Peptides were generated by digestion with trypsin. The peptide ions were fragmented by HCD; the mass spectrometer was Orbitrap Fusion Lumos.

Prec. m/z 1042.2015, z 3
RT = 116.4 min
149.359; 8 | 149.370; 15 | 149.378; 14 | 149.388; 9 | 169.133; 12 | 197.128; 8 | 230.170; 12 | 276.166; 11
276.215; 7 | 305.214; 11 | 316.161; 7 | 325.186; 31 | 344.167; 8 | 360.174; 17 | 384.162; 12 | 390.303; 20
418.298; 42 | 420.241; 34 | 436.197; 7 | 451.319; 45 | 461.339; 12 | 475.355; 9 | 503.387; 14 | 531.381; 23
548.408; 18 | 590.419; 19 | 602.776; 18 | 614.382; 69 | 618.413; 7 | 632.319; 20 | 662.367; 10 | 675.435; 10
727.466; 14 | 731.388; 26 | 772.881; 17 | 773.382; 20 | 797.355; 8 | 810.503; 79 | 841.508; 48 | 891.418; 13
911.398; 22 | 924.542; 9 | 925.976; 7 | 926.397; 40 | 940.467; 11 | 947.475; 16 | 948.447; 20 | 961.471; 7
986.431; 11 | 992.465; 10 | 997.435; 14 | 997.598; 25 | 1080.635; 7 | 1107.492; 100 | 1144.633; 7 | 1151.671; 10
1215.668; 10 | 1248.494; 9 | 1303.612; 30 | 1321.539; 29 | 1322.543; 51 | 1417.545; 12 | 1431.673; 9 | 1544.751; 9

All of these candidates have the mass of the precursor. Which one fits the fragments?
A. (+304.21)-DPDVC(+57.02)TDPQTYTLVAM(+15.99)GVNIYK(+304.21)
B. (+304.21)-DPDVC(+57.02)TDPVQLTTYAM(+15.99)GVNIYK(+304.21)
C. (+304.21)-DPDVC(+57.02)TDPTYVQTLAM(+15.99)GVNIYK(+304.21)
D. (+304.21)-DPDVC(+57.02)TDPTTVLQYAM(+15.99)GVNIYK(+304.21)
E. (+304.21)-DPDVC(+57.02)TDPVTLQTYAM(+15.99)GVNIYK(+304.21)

The answer is B. Matches (b and y ions) = 13 for A, 16 for B, 13 for C, 13 for D and 14 for E.

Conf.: 99%
Peaks accounted for: 451.32 -> y1, 614.38 -> y2, 727.47 -> y3, 841.51 -> y4, 997.60 -> y6, 1144.63 -> y7, 1215.67 -> y8, 420.24 -> b1, 632.32 -> b3, 731.39 -> b4, 891.42 -> b5, 992.47 -> b6, 1107.49 -> b7, 1303.61 -> b9, 1431.67 -> b10, 1544.75 -> b11, 1080.64 -> y7-CH4SO, 1151.67 -> y8-CH4SO, 325.19 -> internal PVQ, 305.21 -> cleaved tag